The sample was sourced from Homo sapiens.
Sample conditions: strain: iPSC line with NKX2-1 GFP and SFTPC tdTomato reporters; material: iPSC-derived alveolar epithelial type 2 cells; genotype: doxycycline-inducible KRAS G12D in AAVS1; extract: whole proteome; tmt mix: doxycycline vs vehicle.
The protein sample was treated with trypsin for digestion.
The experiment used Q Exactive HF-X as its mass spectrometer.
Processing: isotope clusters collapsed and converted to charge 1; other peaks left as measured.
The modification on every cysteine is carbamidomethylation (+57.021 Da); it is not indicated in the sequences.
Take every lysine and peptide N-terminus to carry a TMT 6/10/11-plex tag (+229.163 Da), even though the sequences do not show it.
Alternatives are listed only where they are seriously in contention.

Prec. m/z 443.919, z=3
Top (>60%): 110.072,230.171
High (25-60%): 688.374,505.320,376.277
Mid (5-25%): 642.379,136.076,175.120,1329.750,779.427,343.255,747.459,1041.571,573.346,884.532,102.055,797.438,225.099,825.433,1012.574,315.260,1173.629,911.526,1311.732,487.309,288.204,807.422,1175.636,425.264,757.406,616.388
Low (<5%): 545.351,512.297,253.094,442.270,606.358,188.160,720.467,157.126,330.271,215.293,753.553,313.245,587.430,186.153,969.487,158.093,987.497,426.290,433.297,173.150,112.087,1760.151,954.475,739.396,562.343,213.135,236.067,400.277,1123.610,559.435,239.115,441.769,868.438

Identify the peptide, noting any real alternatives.
1. ITEDHEK, 0.99

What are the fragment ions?
mz,ion
376.277,y1
505.320,y2
642.379,y3
757.406,y4
987.497,y6
343.255,b1
573.346,b3
688.374,b4
825.433,b5
954.475,b6
487.309,y2-H2O
739.396,y4-H2O
868.438,y5-H2O
969.487,y6-H2O
426.290,b2-H2O
807.422,b5-H2O
315.260,a1
545.351,a3
797.438,a5
1329.750,parent
225.099,int(DH-CO)
253.094,int(DH)
102.055,Imm-E
110.072,Imm-H
230.171,cleaved tag